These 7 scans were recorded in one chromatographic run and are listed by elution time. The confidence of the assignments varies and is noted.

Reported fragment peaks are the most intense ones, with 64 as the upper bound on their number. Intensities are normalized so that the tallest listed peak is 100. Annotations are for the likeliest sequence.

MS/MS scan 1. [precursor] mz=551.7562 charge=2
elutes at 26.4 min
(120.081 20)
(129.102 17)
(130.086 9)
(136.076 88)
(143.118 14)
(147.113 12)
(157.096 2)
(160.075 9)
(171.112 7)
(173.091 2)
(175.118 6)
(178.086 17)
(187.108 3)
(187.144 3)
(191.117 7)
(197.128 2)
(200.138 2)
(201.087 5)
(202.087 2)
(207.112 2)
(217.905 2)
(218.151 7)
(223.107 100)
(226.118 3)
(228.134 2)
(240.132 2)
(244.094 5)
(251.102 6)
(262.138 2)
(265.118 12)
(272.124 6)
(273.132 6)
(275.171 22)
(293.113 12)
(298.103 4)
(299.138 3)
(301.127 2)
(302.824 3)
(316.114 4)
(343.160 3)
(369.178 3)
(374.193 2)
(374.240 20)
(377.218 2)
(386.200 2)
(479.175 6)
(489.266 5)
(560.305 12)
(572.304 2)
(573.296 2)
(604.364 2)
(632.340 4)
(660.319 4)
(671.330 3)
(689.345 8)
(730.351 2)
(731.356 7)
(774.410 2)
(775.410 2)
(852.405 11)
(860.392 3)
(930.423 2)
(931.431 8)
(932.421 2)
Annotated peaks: 147.113: y1 | 218.151: y2 | 275.171: y3 | 374.240: y4 | 489.266: y5 | 560.305: y6 | 689.345: y7 | 852.405: y8 | 251.102: b2 | 129.102: y1-H2O | 130.086: y1-NH3 | 200.138: y2-H2O | 671.330: y7-H2O | 223.107: a2 | 157.096: VG internal | 173.091: EA-CO internal | 201.087: EA internal | 228.134: VGA internal | 265.118: YE-CO internal | 272.124: DVG internal | 293.113: YE internal | 298.103: EAD-H2O internal | 316.114: EAD internal | 343.160: ADVG internal | 479.175: YEAD internal | 136.076: immonium Y | 202.087: EA internal 13C
Suggested sequence: SYYEADVGAK [99%]
Mass error: -0.0 ppm; Observed mass: 1101.498 Da

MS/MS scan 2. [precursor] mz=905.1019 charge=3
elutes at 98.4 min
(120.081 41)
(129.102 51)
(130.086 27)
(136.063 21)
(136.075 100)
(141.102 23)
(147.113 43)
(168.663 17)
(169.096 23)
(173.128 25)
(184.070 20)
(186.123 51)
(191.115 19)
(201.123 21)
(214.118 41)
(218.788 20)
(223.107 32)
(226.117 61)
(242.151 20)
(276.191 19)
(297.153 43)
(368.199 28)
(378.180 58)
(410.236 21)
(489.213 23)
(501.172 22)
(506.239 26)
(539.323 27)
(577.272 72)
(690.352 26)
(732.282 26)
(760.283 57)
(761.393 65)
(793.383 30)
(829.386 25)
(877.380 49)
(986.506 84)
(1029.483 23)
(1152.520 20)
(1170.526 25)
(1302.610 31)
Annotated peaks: 147.113: y1 | 378.180: y3 | 506.239: y4 | 577.272: y5 | 690.352: y6 | 761.393: y7 | 986.506: y9 | 1302.610: y13 | 760.283: b6 | 1170.526: b10 | 129.102: y1-H2O | 130.086: y1-NH3 | 201.123: y2-NH3 | 489.213: y4-NH3 | 1152.520: b10-H2O | 223.107: a2 | 226.117: PQ internal | 242.151: LQ internal | 297.153: PQA internal | 410.236: PQAL internal | 136.075: immonium Y
Suggested sequence: YSNEEHPISLQLGGSDPQALAQC[+57.0215]AK [90%]
Mass error: +0.9 ppm; Observed mass: 2712.284 Da

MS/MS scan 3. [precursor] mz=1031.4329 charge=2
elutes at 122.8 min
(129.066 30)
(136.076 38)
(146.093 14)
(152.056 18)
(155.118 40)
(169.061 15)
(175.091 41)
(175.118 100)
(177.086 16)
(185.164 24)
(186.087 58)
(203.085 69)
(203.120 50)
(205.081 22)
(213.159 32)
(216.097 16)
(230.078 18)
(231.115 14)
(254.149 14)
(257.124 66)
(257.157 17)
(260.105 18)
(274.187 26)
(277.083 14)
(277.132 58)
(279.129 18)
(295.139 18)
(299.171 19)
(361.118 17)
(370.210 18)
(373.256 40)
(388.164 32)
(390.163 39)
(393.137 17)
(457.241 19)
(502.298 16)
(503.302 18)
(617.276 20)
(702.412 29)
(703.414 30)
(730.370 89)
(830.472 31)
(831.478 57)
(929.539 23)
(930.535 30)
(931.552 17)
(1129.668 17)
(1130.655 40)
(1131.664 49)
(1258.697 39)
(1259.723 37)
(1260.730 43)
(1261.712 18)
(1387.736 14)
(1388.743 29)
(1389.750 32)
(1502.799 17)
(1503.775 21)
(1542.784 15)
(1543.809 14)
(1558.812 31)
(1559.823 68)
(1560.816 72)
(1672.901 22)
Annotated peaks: 457.241: y3 | 617.276: y4 | 231.115: b2 | 203.120: a2 | 136.076: immonium Y
Suggested sequence: VMNDYYDSLSQEC[+57.0215]FYK [60%]
Observed mass: 2060.851 Da

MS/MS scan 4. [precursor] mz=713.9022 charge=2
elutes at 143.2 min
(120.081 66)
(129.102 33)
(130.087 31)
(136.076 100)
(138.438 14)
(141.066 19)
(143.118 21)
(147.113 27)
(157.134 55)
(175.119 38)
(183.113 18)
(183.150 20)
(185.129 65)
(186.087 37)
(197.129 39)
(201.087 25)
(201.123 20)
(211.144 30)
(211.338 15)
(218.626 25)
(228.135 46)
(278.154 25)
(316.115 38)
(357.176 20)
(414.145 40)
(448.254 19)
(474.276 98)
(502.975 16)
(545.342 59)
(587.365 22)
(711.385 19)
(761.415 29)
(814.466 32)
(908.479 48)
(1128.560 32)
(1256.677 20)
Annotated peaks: 147.113: y1 | 278.154: y2 | 474.276: y4 | 587.365: y5 | 185.129: b2 | 129.102: y1-H2O | 130.087: y1-NH3 | 157.134: a2 | 228.135: AGV internal | 316.115: AED internal | 357.176: DIAG internal
Suggested sequence: IAAEDIAGVLPVMK [90%]
Mass error: -0.2 ppm; Observed mass: 1425.790 Da

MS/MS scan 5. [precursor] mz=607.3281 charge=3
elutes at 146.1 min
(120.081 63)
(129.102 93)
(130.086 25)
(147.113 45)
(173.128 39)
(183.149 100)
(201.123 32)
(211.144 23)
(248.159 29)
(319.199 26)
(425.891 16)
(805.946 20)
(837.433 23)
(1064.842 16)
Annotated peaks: 147.113: y1 | 248.159: y2 | 319.199: y3 | 837.433: y7 | 201.123: b2 | 129.102: y1-H2O | 130.086: y1-NH3 | 173.128: a2 | 183.149: PI-CO internal | 211.144: PI internal | 120.081: immonium F
Suggested sequence: ISPISDKEIEEFLATK [90%]
Mass error: +0.5 ppm; Observed mass: 1818.962 Da

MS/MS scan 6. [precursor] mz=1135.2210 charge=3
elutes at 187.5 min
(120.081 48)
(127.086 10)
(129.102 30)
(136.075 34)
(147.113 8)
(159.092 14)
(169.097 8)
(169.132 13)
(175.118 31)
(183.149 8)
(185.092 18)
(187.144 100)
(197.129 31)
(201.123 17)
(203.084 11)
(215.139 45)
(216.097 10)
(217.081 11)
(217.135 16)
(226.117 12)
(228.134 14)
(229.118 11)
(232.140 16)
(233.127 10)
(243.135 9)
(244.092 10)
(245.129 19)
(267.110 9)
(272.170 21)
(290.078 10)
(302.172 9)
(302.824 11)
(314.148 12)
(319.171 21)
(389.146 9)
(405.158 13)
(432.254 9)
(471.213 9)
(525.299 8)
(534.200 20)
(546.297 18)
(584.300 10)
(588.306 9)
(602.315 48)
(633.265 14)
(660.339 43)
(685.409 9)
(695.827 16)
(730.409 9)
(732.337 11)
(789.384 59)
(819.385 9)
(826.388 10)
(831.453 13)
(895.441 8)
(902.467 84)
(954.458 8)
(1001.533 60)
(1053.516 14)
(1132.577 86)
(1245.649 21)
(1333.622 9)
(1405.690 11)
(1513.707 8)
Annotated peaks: 175.118: y1 | 232.140: y2 | 319.171: y3 | 432.254: y4 | 660.339: y6 | 789.384: y7 | 902.467: y8 | 1001.533: y9 | 1132.577: y10 | 1245.649: y11 | 215.139: b2 | 302.172: b3 | 546.297: b5 | 197.129: b2-H2O | 187.144: a2 | 185.092: SP internal | 201.123: LS internal | 216.097: NT internal | 217.081: TD internal | 217.135: PF-CO internal | 228.134: NL internal | 229.118: EV internal | 243.135: IE internal | 244.092: EN internal | 245.129: PF internal | 290.078: C[+57.0215]E internal | 389.146: C[+57.0215]EV internal | 405.158: PFC[+57.0215] internal | 534.200: PFC[+57.0215]E internal | 633.265: PFC[+57.0215]EV internal | 732.337: PFC[+57.0215]EVV internal | 120.081: immonium F
Suggested sequence: TLSPFC[+57.0215]EVVLHDLTDSENTIMVIENNLSGR [90%]
Mass error: -0.7 ppm; Observed mass: 3402.641 Da

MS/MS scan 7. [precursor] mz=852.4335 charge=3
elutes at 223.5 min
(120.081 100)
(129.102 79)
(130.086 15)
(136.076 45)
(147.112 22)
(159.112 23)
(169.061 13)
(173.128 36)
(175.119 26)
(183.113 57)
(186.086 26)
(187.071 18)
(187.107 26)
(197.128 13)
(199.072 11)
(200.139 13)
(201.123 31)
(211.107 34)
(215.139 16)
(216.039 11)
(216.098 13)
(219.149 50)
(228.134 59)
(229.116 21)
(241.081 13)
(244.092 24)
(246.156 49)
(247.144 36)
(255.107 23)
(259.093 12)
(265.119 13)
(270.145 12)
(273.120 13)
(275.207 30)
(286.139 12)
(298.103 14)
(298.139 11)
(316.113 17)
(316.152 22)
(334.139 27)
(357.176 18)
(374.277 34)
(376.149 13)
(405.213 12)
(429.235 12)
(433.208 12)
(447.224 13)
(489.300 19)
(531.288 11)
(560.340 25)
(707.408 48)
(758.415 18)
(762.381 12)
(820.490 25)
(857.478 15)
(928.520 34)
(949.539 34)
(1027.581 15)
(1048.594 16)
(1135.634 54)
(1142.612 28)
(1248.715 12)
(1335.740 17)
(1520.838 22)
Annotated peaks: 147.112: y1 | 275.207: y2 | 374.277: y3 | 489.300: y4 | 560.340: y5 | 707.408: y6 | 820.490: y7 | 949.539: y8 | 1048.594: y9 | 1135.634: y10 | 1248.715: y11 | 1335.740: y12 | 1520.838: y14 | 228.134: b2 | 357.176: b3 | 129.102: y1-H2O | 130.086: y1-NH3 | 211.107: b2-NH3 | 200.139: a2 | 255.107: GQS-H2O internal | 273.120: GQS internal | 286.139: ADV internal | 298.103: EGE-H2O internal | 298.139: SVE-H2O internal | 316.113: EGE internal | 316.152: SVE internal | 334.139: FAD internal | 429.235: ISVE internal | 433.208: FADV internal | 447.224: IFAD internal | 120.081: immonium F | 136.076: immonium Y
Suggested sequence: LNEGEEYTVGQSISVEIFADVKK [99%]
Mass error: -0.6 ppm; Observed mass: 2554.279 Da
Probably mixed in: FVESVDVAVNLGIDAR, charge 2, m/z 852.45; its peaks: 175.119: y1 | 246.156: y2 | 247.144: b2 | 531.288: y5 | 758.415: y7 | 857.478: y8 | 928.520: y9 | 1027.581: y10 | 1142.612: y11

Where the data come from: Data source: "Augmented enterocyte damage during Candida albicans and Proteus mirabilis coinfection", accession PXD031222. Species listed for the study: Candida albicans and Proteus mirabilis HI4320. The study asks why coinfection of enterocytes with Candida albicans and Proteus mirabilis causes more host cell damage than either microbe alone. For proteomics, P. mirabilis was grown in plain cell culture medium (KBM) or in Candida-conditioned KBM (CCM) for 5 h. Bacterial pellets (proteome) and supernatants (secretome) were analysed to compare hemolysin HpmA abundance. Experimental condition: strain: HI4320; medium: KBM cell culture medium; treatment: none (unconditioned medium); time: 5 h. The digesting enzyme was trypsin. MS instrument: Q Exactive HF.